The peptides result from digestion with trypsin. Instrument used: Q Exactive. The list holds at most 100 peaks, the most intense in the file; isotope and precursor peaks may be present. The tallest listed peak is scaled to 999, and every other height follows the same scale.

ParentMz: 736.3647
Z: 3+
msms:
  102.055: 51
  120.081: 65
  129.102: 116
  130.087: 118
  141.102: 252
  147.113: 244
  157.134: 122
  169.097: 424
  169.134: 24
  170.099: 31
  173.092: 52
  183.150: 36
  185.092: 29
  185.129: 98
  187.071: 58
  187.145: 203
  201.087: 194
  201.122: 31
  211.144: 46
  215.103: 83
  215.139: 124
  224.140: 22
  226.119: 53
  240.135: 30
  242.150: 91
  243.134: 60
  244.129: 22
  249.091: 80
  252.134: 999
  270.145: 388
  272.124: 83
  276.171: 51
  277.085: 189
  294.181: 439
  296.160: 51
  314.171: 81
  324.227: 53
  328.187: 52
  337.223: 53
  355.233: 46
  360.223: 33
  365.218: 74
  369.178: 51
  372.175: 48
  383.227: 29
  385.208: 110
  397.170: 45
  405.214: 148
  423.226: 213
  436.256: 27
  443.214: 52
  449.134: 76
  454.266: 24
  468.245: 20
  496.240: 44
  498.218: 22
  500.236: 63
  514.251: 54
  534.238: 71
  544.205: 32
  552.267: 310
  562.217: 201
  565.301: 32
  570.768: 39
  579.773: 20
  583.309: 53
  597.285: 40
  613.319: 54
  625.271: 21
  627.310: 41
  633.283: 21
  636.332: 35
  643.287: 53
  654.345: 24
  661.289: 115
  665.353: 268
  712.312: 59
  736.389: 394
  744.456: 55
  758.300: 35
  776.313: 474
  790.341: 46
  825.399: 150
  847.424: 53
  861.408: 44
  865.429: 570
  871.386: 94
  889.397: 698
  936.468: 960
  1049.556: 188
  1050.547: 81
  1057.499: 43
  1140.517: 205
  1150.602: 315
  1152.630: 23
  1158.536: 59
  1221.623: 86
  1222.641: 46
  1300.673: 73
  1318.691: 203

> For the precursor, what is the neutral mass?
2206.072 Da, from (m/z − 1.00728) × 3.

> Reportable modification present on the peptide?
Yes, it bears oxidation on M1 and deamidation on N3.

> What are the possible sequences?
M[+15.9949]EN[+0.9840]GIVDLPATLAEALEEFK (98%)

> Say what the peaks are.
m/z 102.055: E immonium
m/z 120.081: F immonium
m/z 129.102: y1-H2O
m/z 130.087: y1-NH3
m/z 141.102: PA-CO internal
m/z 147.113: y1
m/z 157.134: LA-CO internal
m/z 169.097: PA internal
m/z 170.099: PA internal iso1
m/z 173.092: AT internal
m/z 183.150: LP-CO internal
m/z 185.129: LA internal
m/z 187.145: TL-CO internal
m/z 201.087: AE internal
m/z 211.144: LP internal
m/z 215.103: VD internal
m/z 215.139: TL internal
m/z 243.134: LE internal
m/z 249.091: a2
m/z 252.134: PAT-H2O internal
m/z 270.145: PAT internal
m/z 272.124: AEA internal
m/z 276.171: y2-H2O
m/z 277.085: b2
m/z 294.181: y2
m/z 296.160: LAE-H2O internal
m/z 314.171: LAE internal
m/z 328.187: IVD internal
m/z 372.175: LEE internal
m/z 383.227: LPAT internal
m/z 385.208: N[+0.9840]GIV internal
m/z 405.214: y3-H2O
m/z 423.226: y3
m/z 443.214: EALE internal
m/z 449.134: b4
m/z 454.266: PATLA internal
m/z 498.218: b5-CH4SO
m/z 544.205: b5-H2O
m/z 552.267: y4
m/z 562.217: b5
m/z 583.309: PATLAE internal
m/z 597.285: b6-CH4SO
m/z 661.289: b6
m/z 665.353: y5
m/z 712.312: b7-CH4SO
m/z 758.300: b7-H2O
m/z 776.313: b7
m/z 825.399: b8-CH4SO
m/z 847.424: y7-H2O
m/z 861.408: a8
m/z 865.429: y7
m/z 871.386: b8-H2O
m/z 889.397: b8
m/z 936.468: y8
m/z 1049.556: y9
m/z 1140.517: b11-H2O
m/z 1150.602: y10
m/z 1158.536: b11
m/z 1300.673: y12-H2O
m/z 1318.691: y12

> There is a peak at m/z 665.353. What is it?
Identity of m/z 665.353: y5 - the last 5 residues (LEEFK), charge 1+.

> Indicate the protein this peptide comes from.
Glutamine synthetase (glnA, P12425), residues 381 to 400.

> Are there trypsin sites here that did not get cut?
It has none.

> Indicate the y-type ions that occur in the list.
y1, y2, y3, y4, y5, y7, y8, y9, y10 and y12.